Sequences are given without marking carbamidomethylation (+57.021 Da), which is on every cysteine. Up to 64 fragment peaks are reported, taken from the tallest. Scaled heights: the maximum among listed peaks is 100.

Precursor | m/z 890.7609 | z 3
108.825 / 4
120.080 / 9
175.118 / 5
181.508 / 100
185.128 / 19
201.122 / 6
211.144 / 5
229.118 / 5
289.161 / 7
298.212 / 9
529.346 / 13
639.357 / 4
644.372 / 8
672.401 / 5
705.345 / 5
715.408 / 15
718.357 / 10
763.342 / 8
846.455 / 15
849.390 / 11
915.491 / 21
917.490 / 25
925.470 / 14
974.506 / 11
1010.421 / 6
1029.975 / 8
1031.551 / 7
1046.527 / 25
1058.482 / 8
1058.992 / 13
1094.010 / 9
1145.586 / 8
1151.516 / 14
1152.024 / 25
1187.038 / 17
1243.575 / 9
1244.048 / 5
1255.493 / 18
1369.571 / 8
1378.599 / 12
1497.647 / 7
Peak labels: imm(F) 120.080, y1+ 175.118, b2+ 185.128, internal-TV 201.122, internal-VE 229.118, b3+ 298.212, y5+ 529.346, y6+ 644.372, y7+ 715.408, y8+ 846.455, y9+ 917.490, y19++ 1029.975, y10+ 1046.527, y20++ 1058.482, y20++ isotope 1058.992, y21++ 1094.010, y11+ 1145.586, y22++ 1151.516, y22++ isotope 1152.024, y23++ 1187.038, y24++ 1243.575, b14+ 1378.599
Proposed peptide: LALADAGDTVEDANFVEAMADAGILR + a sodium ion in place of a proton (+21.982 Da) (site open) (90%)
Protein: Leucine--tRNA ligase, cytoplasmic (LARS1, Q9P2J5) | Protein's organism: Homo sapiens | Precursor neutral mass: 2669.261 Da

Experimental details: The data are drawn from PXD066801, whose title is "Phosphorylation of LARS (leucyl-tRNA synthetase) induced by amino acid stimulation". This sample is of Homo sapiens origin. Protease for the digest: trypsin. The mass spectrometer used for acquisition was Orbitrap Eclipse.